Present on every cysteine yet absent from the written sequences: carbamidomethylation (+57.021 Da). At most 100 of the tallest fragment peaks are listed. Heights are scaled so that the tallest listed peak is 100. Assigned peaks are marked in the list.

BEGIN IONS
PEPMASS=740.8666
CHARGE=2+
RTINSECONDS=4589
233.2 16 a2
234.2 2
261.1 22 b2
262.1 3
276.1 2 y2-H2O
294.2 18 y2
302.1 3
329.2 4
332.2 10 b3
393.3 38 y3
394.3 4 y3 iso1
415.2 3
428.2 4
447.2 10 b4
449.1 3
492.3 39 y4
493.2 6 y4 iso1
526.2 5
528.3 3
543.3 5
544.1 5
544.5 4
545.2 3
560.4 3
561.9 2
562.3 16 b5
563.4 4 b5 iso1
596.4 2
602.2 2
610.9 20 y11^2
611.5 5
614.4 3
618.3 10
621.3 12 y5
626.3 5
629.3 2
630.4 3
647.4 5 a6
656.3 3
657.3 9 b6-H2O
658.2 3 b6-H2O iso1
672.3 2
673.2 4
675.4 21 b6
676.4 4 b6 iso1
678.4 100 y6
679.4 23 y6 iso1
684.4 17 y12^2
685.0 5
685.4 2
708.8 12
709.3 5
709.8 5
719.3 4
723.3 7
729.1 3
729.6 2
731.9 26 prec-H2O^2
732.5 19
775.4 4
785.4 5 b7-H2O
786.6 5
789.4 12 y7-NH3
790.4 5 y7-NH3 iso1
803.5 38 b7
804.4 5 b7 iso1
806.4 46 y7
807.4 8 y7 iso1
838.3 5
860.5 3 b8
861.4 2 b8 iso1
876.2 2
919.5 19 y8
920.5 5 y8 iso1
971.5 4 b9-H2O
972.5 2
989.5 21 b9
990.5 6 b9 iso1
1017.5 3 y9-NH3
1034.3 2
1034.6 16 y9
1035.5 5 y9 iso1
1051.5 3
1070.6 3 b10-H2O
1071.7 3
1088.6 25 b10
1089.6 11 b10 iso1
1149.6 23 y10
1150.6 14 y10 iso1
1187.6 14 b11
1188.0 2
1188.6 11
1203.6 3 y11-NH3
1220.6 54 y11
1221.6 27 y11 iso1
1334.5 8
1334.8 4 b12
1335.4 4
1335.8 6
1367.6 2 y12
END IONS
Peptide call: IFADDLQGEVVM(ox)K (prob. 99%)
PTMs: oxidation on M12; Formula: C65H105N15O22S; Theoretical neutral mass: 1479.7279 Da; Explained intensity: 79%; Bond coverage: 12 of 12; Protein match: Protein kinase domain-containing protein (AB1Y20_011543, A0AB34IJG1); Residues: 167-179; Organism: Prymnesium parvum; Order taken from the database: none

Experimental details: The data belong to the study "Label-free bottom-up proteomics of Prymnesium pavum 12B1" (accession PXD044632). Sample from Prymnesium parvum. The digesting enzyme was trypsin. Setup: Orbitrap Fusion, CID. MS2 resolution: low (0.5 m/z tolerance).